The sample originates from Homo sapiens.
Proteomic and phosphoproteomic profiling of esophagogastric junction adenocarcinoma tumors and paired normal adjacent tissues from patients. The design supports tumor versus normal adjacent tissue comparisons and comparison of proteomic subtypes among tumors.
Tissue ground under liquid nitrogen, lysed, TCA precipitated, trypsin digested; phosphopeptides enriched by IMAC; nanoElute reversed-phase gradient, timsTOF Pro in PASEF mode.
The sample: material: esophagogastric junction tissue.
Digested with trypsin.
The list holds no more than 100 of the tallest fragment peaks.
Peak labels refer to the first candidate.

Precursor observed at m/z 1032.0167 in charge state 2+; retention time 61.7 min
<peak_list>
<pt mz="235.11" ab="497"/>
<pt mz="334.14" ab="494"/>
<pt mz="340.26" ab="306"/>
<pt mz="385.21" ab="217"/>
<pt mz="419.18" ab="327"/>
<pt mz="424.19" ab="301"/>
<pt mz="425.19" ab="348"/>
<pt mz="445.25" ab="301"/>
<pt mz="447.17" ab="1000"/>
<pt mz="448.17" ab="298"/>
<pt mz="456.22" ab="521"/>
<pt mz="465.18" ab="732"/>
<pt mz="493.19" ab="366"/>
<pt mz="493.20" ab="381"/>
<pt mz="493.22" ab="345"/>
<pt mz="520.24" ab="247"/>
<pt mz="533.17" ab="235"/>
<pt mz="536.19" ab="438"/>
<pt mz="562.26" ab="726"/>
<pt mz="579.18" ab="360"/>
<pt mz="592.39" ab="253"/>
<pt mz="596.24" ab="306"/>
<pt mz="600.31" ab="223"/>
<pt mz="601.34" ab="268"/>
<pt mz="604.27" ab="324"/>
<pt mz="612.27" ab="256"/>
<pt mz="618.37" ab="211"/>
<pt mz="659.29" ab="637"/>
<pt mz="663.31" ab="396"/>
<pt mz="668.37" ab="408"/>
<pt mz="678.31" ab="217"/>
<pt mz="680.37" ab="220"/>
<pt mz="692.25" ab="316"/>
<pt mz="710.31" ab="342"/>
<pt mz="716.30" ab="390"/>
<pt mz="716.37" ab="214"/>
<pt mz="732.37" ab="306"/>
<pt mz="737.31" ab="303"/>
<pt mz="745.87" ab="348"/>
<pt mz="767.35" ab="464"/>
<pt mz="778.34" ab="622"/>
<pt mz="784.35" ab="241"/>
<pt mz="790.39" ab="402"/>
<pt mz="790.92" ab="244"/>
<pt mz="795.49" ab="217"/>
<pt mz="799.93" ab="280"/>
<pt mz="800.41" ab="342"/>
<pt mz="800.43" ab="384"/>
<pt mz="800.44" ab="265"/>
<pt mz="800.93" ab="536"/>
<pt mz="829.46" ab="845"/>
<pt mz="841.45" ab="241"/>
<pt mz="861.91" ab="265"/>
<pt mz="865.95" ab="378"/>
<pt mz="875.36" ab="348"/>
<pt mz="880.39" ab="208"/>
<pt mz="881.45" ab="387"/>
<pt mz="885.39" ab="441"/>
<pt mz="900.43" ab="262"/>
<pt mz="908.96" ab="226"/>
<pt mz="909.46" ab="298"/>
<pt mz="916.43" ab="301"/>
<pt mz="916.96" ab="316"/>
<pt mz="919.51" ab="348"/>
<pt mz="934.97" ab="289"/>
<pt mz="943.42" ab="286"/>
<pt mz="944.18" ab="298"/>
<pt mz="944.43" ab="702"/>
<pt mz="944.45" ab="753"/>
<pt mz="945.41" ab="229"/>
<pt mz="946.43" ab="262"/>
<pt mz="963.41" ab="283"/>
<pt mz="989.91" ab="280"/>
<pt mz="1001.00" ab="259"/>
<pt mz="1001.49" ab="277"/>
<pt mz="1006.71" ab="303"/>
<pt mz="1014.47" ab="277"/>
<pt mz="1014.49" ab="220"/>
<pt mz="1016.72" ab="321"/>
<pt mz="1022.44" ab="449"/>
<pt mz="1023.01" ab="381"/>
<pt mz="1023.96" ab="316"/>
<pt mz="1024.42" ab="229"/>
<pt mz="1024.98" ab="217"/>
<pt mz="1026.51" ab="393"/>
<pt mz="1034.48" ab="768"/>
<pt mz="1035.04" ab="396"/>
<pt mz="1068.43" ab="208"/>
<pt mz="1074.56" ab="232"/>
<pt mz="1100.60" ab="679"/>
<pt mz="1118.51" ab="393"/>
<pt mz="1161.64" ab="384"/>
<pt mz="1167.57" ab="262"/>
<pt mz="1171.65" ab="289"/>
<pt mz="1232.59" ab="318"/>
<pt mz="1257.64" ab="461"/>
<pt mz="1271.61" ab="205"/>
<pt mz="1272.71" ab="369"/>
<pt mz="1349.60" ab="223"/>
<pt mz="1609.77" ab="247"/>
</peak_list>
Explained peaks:
* 447.17 = b4-H2O
* 829.46 = y8
* 465.18 = b4
* 1100.60 = y11
* 800.93 = y16²⁺ 2nd isotope
* 334.14 = b3
* 800.43 = y16²⁺ isotope
* 1023.01 = parent-H2O²⁺
* 1272.71 = y13
* 875.36 = b8-NH3
* 445.25 = y4
* 909.46 = y18²⁺ isotope
* 1171.65 = y12
* 963.41 = b9
* 799.93 = y16²⁺
* 601.34 = y6
* 790.92 = y16-H2O²⁺
* 945.41 = b9-H2O
* 908.96 = y18²⁺
* 385.21 = LDGV internal
* 716.37 = y7
Peptide call: M(+15.99)VSMPQTTAGTILDGVNVGR
Match confidence: leaning
Close rivals: MVSM(+15.99)PQTTAGTILDGVNVGR, doubtful
Neutral mass: 2062.019 Da